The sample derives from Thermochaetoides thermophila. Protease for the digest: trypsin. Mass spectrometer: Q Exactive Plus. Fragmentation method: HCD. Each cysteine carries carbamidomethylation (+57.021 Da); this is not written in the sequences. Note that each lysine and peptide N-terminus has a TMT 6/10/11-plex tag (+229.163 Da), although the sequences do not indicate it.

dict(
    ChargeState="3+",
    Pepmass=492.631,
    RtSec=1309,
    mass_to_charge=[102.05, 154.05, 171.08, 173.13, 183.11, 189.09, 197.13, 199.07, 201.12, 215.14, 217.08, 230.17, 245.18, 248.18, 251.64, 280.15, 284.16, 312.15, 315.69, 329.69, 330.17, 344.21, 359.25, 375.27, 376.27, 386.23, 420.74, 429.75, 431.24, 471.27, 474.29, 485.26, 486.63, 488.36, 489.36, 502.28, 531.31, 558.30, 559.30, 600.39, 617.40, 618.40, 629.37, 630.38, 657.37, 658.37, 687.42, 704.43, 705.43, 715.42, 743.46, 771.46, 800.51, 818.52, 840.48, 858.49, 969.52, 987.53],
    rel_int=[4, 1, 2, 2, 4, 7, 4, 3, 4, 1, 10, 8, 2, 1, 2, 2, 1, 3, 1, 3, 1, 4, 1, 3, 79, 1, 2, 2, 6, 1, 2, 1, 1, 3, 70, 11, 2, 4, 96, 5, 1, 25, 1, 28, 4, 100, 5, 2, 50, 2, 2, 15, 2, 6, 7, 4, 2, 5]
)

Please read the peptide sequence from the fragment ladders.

Precursor neutral mass is 1474.871 Da (m/z 492.631, charge state 3+).

y fragments, read from the C-terminus, starting with one water and one proton (19.018):
y1 376.27: +357.25 = K(+229.16)
y2 489.36: +113.09 = L/I
y3 618.40: +129.04 = E
y4 705.43: +87.03 = S
y5 818.52: +113.09 = L/I
What remains between the final y ion and the whole peptide (MH+)? 657.36 = a gap, not read here

b series read N-terminus first; origin at a proton (1.007):
b1 344.21: +343.20 = N with the terminal +229.16
b2 431.24: +87.03 = S
b3 502.28: +71.04 = A
b4 559.30: +57.02 = G
b5 658.37: +99.07 = V
b6 771.46: +113.09 = L/I
b7 858.49: +87.03 = S
b8 987.53: +129.04 = E
The gap from the last b ion to the whole peptide (MH+, less water) is 470.34, which corresponds to possibly K(+229.16) + L/I

The matched peptide is NSAGVLSEIK, calculated mass 1474.876 Da. The steps do not tell L from I, so the letters chosen there are not shown by the ladders.

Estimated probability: 0.99
Interpreted peaks: 102.05 [E immonium] | 173.13 [int. LS-CO] | 183.11 [int. LS-H2O] | 189.09 [int. SE-CO] | 199.07 [int. SE-H2O] | 201.12 [int. LS] | 217.08 [int. SE] | 230.17 [whole tag] | 245.18 [y_2++] | 312.15 [int. LSE-H2O] | 330.17 [int. LSE] | 344.21 [b_1] | 359.25 [y_1-NH3] | 376.27 [y_1] | 431.24 [b_2] | 474.29 [a_3] | 486.63 [parent-H2O+++] | 489.36 [y_2] | 502.28 [b_3] | 531.31 [a_4] | 559.30 [b_4] | 600.39 [y_3-H2O] | 618.40 [y_3] | 630.38 [a_5] | 658.37 [b_5] | 687.42 [y_4-H2O] | 705.43 [y_4] | 743.46 [a_6] | 771.46 [b_6] | 800.51 [y_5-H2O] | 818.52 [y_5] | 840.48 [b_7-H2O] | 858.49 [b_7] | 969.52 [b_8-H2O] | 987.53 [b_8]